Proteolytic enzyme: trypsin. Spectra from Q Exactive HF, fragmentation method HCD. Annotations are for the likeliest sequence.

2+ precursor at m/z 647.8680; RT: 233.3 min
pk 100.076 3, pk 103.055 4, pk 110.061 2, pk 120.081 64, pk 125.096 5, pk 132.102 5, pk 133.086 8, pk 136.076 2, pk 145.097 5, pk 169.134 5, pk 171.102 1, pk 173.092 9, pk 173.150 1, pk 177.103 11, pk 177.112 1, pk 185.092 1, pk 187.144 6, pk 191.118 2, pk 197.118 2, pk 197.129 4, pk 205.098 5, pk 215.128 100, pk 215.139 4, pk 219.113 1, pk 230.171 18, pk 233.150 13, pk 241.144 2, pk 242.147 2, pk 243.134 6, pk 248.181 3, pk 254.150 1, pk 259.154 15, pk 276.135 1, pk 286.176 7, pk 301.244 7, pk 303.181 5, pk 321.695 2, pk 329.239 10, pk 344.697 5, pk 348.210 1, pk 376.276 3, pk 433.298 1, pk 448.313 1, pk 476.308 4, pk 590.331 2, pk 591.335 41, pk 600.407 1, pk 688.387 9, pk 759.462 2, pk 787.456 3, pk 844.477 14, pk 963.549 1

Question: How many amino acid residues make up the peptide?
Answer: 10 residues in total.

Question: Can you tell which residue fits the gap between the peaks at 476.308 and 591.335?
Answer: Observed difference: 115.027. Matching residue: aspartate (D). Residue mass: 115.027.

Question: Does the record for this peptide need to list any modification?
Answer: Yes. Modification list: a TMT 6/10/11-plex tag on the N-terminus.

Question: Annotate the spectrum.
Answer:
120.081: immonium F
591.335: b3
230.171: whole tag
844.477: b6
233.150: y2
177.103: internal GF-28
329.239: b1
173.092: internal AT
688.387: b4
301.244: a1
286.176: y3-18
132.102: y1
205.098: internal GF
145.097: internal AT-28
169.134: internal PV-28
476.308: b2
197.129: internal PV
215.139: y2-18
787.456: b5
759.462: a5
191.118: internal FA-28
276.135: internal GFA
219.113: internal FA
254.150: internal PVG
448.313: a2

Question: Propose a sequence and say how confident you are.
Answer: [+229.1629]-VFDPVGFATL (99%)

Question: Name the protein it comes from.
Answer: Light harvesting protein (Lhcf58, R1DMQ2), residues 29 to 38 (not unique: other genes encoding it, 3).

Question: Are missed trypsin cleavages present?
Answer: No missed sites.